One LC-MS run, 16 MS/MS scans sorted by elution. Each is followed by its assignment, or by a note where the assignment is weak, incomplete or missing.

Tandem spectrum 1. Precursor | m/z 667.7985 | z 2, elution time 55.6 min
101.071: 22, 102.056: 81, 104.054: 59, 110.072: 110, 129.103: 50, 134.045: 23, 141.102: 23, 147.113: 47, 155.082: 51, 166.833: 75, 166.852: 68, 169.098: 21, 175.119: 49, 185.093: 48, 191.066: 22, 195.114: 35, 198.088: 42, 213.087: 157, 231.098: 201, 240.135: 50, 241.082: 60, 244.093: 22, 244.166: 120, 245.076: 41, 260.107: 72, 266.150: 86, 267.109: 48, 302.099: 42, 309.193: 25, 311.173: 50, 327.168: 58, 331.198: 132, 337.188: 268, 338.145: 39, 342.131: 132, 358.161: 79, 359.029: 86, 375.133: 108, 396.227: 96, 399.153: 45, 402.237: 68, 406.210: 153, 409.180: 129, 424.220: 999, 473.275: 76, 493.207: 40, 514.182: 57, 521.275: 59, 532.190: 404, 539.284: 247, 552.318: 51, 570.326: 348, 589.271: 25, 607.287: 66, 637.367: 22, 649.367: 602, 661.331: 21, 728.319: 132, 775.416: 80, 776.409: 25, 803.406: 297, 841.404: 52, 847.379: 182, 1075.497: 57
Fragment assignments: y1 +D (134.045), y2 +G (191.066), y5 +PDE (532.190), y7 +PV (728.319), b2 +HE (267.109), b3 +A (338.145), b4 +A (409.180), b6 +PT (607.287), b8 +PV (803.406), y3-H2O (302.099), y5-H2O (514.182), b6-H2O (589.271), a8 (775.416), imm(E) (102.056), imm(H) (110.072)
Likeliest peptide: HEAAPTPVPDEGD
Posterior probability: 99%
Calculated mass: 1333.5786 Da
Stretches of unproven order: H1-E2, P5-T6, P7-V8, P9-E11

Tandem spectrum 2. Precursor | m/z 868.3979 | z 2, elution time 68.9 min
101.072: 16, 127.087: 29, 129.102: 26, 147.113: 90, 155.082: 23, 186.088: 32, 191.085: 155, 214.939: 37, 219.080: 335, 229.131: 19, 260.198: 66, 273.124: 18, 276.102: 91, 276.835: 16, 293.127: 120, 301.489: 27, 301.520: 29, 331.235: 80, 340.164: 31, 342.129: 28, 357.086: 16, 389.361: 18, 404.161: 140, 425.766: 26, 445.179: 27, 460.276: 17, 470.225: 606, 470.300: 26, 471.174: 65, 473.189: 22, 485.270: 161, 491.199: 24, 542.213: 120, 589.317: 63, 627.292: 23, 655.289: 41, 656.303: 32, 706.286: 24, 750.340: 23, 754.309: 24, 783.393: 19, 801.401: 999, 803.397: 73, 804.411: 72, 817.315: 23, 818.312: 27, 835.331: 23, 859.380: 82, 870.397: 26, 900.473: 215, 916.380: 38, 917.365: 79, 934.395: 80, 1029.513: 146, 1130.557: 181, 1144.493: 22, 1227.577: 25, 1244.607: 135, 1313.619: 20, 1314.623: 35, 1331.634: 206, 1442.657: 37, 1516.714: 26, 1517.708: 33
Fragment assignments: y1 +K (147.113), y2 +L (260.198), y3 +A (331.235), y4 +E (460.276), y5 +E (589.317), y7 +PD (801.401), y8 +V (900.473), y9 +E (1029.513), y10 +T (1130.557), y11 +N (1244.607), y12 +S (1331.634), y14 +GQ (1516.714), b2 +M(ox)A (219.080), b3 +G (276.102), b4 +Q (404.161), b5 +S (491.199), b7 +NT (706.286), b8 +E (835.331), b9 +V (934.395), y1-H2O (129.102), y7-H2O (783.393), y11-NH3 (1227.577), y12-H2O (1313.619), y12-NH3 (1314.623), y13-NH3 (1442.657), y14-NH3++ (750.340), b2-CH4SO (155.082), b4-CH4SO (340.164), b5-H2O (473.189), b8-H2O (817.315), b9-CH4SO (870.397), b9-H2O (916.380), b9-NH3 (917.365), a2 (191.085), precursor-NH3++ (859.380), GQ internal (186.088), PDE internal (342.129), PDEE internal (471.174), PDEEA internal (542.213), imm(Q) (101.072), b8-H2O 13C (818.312), y14 13C (1517.708)
Likeliest peptide: M(ox)AGQSNTEVPDEEALK as its M+1 isotope
Posterior probability: 99%
Calculated mass: 1733.7778 Da
Stretches of unproven order: M1-A2, P10-D11

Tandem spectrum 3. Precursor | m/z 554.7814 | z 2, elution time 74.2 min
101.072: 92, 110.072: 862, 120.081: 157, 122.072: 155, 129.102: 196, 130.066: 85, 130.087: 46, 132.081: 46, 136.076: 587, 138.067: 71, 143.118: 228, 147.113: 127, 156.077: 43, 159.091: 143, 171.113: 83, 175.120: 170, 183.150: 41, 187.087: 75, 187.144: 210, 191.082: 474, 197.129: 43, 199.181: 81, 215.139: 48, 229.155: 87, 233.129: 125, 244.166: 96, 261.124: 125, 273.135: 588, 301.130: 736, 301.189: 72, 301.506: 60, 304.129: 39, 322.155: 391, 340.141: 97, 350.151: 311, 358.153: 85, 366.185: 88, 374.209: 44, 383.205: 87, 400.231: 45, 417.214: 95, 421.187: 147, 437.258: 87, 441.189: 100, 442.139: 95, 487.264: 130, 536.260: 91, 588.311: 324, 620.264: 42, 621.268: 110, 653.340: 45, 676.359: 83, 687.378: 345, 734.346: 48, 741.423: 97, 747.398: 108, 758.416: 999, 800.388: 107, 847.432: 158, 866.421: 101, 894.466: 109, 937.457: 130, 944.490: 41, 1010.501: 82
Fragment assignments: y1 +R (175.120), y3 +PQ (400.231), y4 +S (487.264), y5 +T (588.311), y6 +V (687.378), y7 +A (758.416), y8 +W (944.490), b2 +YW (350.151), b3 +A (421.187), y3-NH3 (383.205), a2 (322.155), imm(Q) (101.072), imm(Y) (136.076), imm(W) (159.091)
Likeliest peptide: YWAVTSPQR as its M+1 isotope
Posterior probability: 90%
Calculated mass: 1106.5509 Da
Stretches of unproven order: P7-Q8

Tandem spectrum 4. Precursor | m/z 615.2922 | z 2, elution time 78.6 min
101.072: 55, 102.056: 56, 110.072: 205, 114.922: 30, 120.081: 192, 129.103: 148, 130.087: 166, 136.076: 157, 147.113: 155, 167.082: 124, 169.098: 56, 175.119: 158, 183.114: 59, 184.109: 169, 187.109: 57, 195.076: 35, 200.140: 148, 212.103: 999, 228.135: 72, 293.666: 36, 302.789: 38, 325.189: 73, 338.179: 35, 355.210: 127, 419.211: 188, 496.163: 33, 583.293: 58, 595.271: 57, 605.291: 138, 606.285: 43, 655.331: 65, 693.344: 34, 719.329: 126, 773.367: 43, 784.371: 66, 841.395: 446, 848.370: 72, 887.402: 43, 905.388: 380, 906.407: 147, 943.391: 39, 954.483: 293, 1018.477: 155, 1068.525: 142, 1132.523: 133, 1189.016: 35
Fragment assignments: y1 +R (175.119), y3 +PM(ox) (419.211), y4 +W (605.291), y5 +N (719.329), y6 +E (848.370), y7 +G (905.388), y8 +I (1018.477), y9 +N (1132.523), b2 +PN (212.103), b3 +I (325.189), y3-CH4SO (355.210), y5-CH4SO (655.331), y6-CH4SO (784.371), y7-CH4SO (841.395), y8-CH4SO (954.483), y9-CH4SO (1068.525), b2-NH3 (195.076), a2 (184.109), precursor-CH4SO++ (583.293), precursor-H2O++ (606.285), NI-CO internal (200.140), NI internal (228.135), imm(E) (102.056)
Likeliest peptide: PNIGENWPM(ox)R
Posterior probability: 99%
Calculated mass: 1228.5659 Da
Stretches of unproven order: P8-M9

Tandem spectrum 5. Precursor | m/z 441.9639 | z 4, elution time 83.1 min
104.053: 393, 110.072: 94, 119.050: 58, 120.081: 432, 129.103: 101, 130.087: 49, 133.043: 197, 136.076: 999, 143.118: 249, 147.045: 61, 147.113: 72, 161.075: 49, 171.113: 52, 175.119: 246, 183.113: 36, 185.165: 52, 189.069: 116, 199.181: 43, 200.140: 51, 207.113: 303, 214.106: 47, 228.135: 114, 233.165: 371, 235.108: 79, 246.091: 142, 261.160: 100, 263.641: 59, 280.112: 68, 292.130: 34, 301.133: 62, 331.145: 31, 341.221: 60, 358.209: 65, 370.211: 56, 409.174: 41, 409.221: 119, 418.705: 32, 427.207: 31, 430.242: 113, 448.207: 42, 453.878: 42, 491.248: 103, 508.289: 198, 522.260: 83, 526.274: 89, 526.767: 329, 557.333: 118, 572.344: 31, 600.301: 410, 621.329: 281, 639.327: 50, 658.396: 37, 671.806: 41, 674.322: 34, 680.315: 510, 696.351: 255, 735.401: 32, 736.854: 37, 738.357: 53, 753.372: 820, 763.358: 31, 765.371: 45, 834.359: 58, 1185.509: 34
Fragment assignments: y1 +R (175.119), y3 +HD (427.207), y3++ (214.106), y4 +V (526.274), y4++ (263.641), y6 +PD (738.357), y8++ +SR (491.248), y9++ +A (526.767), y10++ +F (600.301), y11++ +C(cam) (680.315), y11+++ (453.878), y12++ +L (736.854), y13++ +G (765.371), b2 +YA (235.108), b3 +G (292.130), y11-NH3++ (671.806), a2 (207.113), GL-CO internal (143.118), GL internal (171.113), GLC(cam) internal (331.145), imm(H) (110.072), imm(F) (120.081), imm(C(cam)) (133.043), imm(Y) (136.076)
Likeliest peptide: YAGLC(cam)FASRPDVHDR as its M+1 isotope
Posterior probability: 99%
Calculated mass: 1762.8209 Da
Stretches of unproven order: Y1-A2, S8-R9, P10-D11, H13-D14

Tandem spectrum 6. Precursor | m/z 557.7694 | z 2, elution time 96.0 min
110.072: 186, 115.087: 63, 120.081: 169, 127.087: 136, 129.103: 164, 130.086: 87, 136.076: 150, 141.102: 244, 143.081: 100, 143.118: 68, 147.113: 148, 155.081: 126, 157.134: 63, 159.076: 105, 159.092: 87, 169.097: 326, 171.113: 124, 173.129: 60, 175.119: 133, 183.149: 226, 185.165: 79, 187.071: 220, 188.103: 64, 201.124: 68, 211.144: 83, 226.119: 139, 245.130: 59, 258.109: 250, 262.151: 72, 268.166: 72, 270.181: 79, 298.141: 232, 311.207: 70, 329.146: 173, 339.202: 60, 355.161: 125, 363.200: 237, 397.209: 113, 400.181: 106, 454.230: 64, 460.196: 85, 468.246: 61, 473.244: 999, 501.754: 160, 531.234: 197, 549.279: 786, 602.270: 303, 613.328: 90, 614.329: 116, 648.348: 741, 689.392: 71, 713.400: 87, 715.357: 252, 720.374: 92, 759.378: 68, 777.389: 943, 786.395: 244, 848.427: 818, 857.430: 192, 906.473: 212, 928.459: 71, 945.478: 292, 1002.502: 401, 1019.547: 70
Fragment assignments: y1 +R (175.119), y4 +MN(-nh3)G (460.196), y5 +A (531.234), y6 +A (602.270), y7 +L (715.357), y9 +AA (857.430), y10 +A (928.459), b2 +DA (187.071), b3 +A (258.109), b4 +A (329.146), b5 +A (400.181), a2 (159.076)
Likeliest peptide: DAAAALAAMN(-nh3)GR
Posterior probability: 70%

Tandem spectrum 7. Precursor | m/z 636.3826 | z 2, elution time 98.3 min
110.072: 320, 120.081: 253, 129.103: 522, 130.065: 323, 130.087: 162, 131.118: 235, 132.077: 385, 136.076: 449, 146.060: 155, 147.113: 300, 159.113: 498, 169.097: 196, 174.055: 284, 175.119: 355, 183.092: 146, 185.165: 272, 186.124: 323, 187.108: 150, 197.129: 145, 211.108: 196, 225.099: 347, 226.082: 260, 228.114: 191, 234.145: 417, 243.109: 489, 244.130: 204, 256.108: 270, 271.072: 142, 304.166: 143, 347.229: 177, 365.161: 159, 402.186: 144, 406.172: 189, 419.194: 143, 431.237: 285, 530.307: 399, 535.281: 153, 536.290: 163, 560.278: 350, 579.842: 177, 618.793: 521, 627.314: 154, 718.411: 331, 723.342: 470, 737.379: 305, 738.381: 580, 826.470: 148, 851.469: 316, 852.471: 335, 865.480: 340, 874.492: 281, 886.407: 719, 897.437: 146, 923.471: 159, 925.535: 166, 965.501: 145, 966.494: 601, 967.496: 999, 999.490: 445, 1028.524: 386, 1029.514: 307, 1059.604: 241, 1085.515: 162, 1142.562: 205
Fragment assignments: y1 +K (147.113), y2 +S (234.145), y3 +I (347.229), y8 (874.492), y9 +K(cam) (1059.604), y9++ (530.307), y10++ +V (579.842), b7 (826.470), b8 +V (925.535), y1-H2O (129.103), y1-NH3 (130.087), a2 (185.165)
Likeliest peptide: LVK(cam)ELEGVISK
Posterior probability: 40%

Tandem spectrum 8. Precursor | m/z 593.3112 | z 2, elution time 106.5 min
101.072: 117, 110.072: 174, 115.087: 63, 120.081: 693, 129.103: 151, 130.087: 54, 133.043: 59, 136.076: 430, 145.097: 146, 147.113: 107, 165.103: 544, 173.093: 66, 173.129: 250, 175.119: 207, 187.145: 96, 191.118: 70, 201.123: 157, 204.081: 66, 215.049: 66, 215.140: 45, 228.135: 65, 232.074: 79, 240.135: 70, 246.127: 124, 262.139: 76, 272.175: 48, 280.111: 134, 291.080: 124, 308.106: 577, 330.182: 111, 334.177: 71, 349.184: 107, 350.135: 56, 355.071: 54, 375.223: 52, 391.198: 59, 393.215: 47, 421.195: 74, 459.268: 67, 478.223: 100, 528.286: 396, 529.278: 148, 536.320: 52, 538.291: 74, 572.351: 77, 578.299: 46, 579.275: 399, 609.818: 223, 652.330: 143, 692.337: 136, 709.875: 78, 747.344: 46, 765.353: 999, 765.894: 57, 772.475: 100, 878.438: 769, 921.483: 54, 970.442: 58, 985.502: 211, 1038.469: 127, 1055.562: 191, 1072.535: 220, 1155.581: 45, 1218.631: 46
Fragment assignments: y1 +K (147.113), y2 +D (262.139), y3 +L (375.223), y4 +Y (538.291), y5 +N (652.330), y8 +GYI (985.502), y9 +S (1072.535), b2 +LS (201.123), y1-H2O (129.103), y1-NH3 (130.087), b3-H2O (240.135), a2 (173.129), imm(Y) (136.076)
Likeliest peptide: LSGYINYLDK
Posterior probability: 98%
Calculated mass: 1184.6077 Da
Stretches of unproven order: G3-I5

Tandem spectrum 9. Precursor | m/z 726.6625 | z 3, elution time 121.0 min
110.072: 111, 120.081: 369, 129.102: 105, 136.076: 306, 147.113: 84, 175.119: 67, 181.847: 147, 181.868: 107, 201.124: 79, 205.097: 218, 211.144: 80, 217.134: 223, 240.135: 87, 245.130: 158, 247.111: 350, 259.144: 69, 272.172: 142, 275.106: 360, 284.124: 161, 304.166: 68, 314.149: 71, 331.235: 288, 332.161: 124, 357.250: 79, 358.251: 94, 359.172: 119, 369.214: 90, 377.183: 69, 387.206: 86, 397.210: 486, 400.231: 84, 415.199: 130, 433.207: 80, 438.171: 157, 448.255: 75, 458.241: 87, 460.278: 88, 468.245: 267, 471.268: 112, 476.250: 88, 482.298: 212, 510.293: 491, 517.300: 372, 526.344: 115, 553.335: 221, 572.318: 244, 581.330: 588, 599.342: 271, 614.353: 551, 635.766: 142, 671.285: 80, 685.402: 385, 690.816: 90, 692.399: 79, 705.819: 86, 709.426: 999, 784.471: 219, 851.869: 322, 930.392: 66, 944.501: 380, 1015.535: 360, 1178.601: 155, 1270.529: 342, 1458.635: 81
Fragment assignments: y6 (671.285), y8 +MQ (930.392), y11 +PNE (1270.529), y11++ (635.766), y15++ (851.869), b2 +FG (205.097), b3 +V (304.166), b5 +TA (476.250), b4-H2O (387.206), b5-H2O (458.241), a5 (448.255), imm(H) (110.072), imm(F) (120.081), imm(Y) (136.076)
Likeliest peptide: FGVTAPFSTPNEMQGHSHAY
Posterior probability: 90%
Calculated mass: 2176.9636 Da
Stretches of unproven order: F1-G2, T4-A5, P6-T9, P10-E12, M13-Q14, G15-Y20

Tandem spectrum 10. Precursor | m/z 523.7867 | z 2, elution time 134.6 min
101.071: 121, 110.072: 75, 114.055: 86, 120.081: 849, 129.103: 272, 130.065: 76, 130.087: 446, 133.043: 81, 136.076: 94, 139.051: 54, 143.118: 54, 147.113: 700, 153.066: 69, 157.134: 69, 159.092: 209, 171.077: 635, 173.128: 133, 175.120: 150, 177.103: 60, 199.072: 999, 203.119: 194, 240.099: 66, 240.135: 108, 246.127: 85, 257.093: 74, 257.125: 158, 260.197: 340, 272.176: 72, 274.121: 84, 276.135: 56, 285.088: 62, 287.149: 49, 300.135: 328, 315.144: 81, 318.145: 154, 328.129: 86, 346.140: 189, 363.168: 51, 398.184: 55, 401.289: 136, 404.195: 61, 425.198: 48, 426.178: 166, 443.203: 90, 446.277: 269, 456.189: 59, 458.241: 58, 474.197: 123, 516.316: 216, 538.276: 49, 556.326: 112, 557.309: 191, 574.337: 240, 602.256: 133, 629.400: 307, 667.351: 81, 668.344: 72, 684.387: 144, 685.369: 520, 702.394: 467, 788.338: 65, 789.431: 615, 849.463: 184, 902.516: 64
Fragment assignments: y1 +R (175.120), y3 +IL (401.289), y4 +D (516.316), y5 +L (629.400), y6 +C(cam) (789.431), y7 +I (902.516), b3-H2O (240.135), imm(C(cam)) (133.043)
Likeliest peptide: GSIC(cam)LDILR
Posterior probability: 90%
Calculated mass: 1045.5590 Da
Stretches of unproven order: G1-S2

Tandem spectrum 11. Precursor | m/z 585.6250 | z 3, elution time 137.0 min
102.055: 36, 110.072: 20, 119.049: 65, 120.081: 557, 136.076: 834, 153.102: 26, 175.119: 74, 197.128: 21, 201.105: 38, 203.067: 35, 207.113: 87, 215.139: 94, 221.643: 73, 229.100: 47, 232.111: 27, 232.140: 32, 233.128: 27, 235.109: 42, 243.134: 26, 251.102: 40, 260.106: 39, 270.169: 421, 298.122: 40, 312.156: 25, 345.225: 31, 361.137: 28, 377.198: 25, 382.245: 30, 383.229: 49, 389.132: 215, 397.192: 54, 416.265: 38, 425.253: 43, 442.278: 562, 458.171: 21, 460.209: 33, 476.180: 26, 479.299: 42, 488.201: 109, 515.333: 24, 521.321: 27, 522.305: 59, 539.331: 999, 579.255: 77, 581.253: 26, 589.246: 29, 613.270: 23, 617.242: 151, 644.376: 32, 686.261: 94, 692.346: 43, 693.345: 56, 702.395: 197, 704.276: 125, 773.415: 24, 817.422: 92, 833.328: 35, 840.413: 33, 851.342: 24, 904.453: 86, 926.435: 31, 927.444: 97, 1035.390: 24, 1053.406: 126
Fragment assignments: y1 +R (175.119), y3 +LQ (416.265), y4 +V (515.333), y5 +E (644.376), y6 +E (773.415), WQTY internal (579.255), imm(E) (102.055), imm(F) (120.081), imm(Y) (136.076)
Likeliest peptide: FWQTYPSAEEVLQR as its M+1 isotope
Posterior probability: 35%
Also possible: MQPDQQVVLNC(cam)PLGR - 5%
Another sequence also explains some of the peaks.

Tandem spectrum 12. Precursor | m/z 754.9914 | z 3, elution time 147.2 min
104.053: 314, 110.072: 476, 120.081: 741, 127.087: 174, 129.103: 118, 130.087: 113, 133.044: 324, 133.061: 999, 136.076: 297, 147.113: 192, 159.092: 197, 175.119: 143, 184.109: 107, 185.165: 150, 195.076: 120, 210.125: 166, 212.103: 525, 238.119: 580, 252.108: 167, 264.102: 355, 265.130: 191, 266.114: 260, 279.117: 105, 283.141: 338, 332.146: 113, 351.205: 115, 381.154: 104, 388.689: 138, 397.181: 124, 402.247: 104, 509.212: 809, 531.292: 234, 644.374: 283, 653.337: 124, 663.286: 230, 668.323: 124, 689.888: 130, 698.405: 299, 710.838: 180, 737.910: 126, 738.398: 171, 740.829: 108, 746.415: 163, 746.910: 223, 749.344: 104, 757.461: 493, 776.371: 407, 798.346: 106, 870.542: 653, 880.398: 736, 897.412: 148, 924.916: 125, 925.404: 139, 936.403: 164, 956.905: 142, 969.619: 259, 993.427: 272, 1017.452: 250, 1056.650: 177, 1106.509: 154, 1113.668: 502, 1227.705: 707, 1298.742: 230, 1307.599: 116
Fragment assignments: y1 +N (133.061), y2 +M (264.102), b2 +HN (252.108), b3 +E (381.154), b4 +Q (509.212), b6 +PG (663.286), b6++ (332.146), b7 +L (776.371), b7++ (388.689), b8 +C(cam) (936.403), b9 +G (993.427), b10 +L (1106.509), b13++ +SNL (710.838), QPG internal (283.141), imm(M) (104.053), imm(H) (110.072), imm(F) (120.081), imm(C(cam)) (133.044)
Likeliest peptide: HNEQPGLC(cam)GLSNLGNTC(cam)FMN
Posterior probability: 99%
Calculated mass: 2261.9616 Da
Stretches of unproven order: H1-N2, P5-G6, S11-L13, G14-F18

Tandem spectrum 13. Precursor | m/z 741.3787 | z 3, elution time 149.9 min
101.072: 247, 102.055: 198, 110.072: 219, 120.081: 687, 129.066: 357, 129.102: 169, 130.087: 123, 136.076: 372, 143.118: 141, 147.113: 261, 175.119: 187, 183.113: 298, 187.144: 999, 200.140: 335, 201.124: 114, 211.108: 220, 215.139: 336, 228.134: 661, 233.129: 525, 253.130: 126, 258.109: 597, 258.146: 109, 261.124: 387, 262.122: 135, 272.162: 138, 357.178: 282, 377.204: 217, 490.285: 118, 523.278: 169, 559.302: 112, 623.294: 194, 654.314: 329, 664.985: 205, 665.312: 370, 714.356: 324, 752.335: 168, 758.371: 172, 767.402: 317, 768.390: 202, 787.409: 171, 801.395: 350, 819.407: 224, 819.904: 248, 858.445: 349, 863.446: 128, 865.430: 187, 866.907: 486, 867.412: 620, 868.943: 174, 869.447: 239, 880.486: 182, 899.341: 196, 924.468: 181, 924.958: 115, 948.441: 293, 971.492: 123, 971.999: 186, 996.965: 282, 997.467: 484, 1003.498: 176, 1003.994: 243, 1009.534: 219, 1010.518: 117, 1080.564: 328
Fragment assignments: y1 +R (175.119), y5 (623.294), y6 +E (752.335), y7 +L (865.430), y17++ (1003.498), b2 +TL (215.139), b3 +G (272.162), y5-CH4SO (559.302), y17-CH4SO++ (971.492), b15-NH3++ (819.407), a2 (187.144), imm(Q) (101.072), imm(E) (102.055), imm(H) (110.072), imm(F) (120.081), b15-NH3++ 13C (819.904), y17-CH4SO++ 13C (971.999), y17++ 13C (1003.994)
Likeliest peptide: TLGLQTEHSQFLLEGM(ox)PFR as its M+2 isotope
Posterior probability: 60%

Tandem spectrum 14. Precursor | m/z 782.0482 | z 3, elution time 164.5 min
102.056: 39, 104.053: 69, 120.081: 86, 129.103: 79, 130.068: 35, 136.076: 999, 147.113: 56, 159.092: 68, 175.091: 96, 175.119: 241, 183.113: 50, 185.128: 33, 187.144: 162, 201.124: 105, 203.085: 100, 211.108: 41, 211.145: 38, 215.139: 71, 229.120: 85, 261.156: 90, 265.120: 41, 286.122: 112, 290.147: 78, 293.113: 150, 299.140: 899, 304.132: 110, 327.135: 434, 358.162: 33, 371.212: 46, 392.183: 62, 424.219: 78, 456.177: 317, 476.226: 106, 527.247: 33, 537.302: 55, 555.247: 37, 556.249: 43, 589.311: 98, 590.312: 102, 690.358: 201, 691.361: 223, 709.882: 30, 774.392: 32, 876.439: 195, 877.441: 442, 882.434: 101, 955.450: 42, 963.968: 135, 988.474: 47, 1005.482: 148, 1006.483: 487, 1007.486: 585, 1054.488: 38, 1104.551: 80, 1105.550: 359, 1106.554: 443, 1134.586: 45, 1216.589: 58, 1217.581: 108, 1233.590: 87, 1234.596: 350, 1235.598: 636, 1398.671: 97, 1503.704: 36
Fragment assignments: y1 +K (147.113), y2 +N (261.156), y3 +Y (424.219), y4 +L (537.302), y9 (1134.586), y12++ +GNI (709.882), y13++ +E (774.392), y15++ +SE (882.434), y16++ +Y (963.968), y19++ +ATI (1106.554), b2 +MA (203.085), b3 +T (304.132), y1-H2O (129.103), y16-NH3++ (955.450), b3-H2O (286.122), a2 (175.091), imm(E) (102.056), imm(M) (104.053), imm(F) (120.081), imm(Y) (136.076)
Likeliest peptide: MATIYSEEGNIEHAFILYNK as its M+1 isotope
Posterior probability: 99%
Calculated mass: 2342.1253 Da
Stretches of unproven order: S6-E7, G9-I11, E12-I16

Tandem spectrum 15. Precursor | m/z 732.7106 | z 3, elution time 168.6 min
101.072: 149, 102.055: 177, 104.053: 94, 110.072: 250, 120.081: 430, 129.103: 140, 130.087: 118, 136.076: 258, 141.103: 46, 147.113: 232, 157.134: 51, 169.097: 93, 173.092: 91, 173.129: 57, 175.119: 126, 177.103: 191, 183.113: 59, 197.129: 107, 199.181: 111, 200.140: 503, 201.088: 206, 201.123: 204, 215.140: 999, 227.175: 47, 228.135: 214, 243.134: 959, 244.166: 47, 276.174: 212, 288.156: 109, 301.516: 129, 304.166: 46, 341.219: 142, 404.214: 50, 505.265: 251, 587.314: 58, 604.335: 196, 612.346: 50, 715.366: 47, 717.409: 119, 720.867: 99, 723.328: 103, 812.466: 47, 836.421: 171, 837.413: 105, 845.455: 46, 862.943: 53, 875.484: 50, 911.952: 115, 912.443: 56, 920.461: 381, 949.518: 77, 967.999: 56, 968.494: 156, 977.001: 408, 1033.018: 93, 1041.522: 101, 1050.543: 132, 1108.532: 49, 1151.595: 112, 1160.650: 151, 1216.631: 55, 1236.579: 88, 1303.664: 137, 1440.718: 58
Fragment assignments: y1 +K (147.113), y3 +QE (404.214), y4 +T (505.265), y5 +V (604.335), y6 +I (717.409), y10 (1216.631), y11 +S (1303.664), y12 +H (1440.718), y12++ (720.867), y15++ +GNL (862.943), y16++ +N(deam) (920.461), y17++ +L (977.001), y18++ +E (1041.522), b2 +LE (243.134), b10 (1108.532), y1-H2O (129.103), y1-NH3 (130.087), y5-NH3 (587.314), y16-NH3++ (911.952), y17-H2O++ (967.999), y17-NH3++ (968.494), y18-NH3++ (1033.018), b15-NH3++ (837.413), a2 (215.140), VT-CO internal (173.129), VT-H2O internal (183.113), NL-CO internal (200.140), VT internal (201.123), NL internal (228.135), QIV internal (341.219), imm(Q) (101.072), imm(E) (102.055), imm(H) (110.072)
Likeliest peptide: LELN(deam)GNLHSELEQIVTQEK as its M+1 isotope
Posterior probability: 90%
Calculated mass: 2194.1117 Da
Stretches of unproven order: G5-L7, L11-Q13, Q17-E18

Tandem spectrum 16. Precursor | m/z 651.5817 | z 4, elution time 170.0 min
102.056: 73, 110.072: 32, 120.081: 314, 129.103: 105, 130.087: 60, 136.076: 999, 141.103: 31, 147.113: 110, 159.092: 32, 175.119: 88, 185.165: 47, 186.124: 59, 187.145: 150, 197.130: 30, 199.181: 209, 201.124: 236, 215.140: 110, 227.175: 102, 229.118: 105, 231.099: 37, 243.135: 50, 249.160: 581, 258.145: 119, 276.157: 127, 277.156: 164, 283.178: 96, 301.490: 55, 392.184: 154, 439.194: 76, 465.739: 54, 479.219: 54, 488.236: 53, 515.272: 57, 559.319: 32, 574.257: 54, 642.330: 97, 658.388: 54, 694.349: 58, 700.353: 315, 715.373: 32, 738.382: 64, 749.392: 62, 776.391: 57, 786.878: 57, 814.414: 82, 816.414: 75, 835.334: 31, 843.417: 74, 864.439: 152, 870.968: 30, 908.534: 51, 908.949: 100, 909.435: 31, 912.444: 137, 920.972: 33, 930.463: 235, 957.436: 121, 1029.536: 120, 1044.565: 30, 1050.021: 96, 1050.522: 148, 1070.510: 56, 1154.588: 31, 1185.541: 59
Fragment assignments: y1 +K (147.113), y2 +E (276.157), y4 +PD (488.236), y6 +AR (715.373), y7 +T (816.414), y8 +N (930.463), y8++ (465.739), y9 +V (1029.536), y9++ (515.272), y14++ (786.878), y15++ +L (843.417), y16++ +M (908.949), y18++ +PK(cam) (1050.021), y18+++ (700.353), y20+++ +DI (776.391), b2 +YL (277.156), b3 +D (392.184), b19+++ (738.382), y1-H2O (129.103), y1-NH3 (130.087), y2-H2O (258.145), y8-H2O (912.444), a2 (249.160), LD-CO internal (201.124), LD internal (229.118), PK(cam) internal (283.178), PK(cam)MLD internal (642.330), imm(E) (102.056), imm(Y) (136.076), y18++ 13C (1050.522)
Likeliest peptide: YLDIPK(cam)MLDAEDIVNTARPDEK
Posterior probability: 70%

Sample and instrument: Experimental condition: organism: Gallus gallus; fraction: high-pH fraction 7. Protein cleavage by trypsin. The peptide ions were fragmented by HCD; the mass spectrometer was Q Exactive.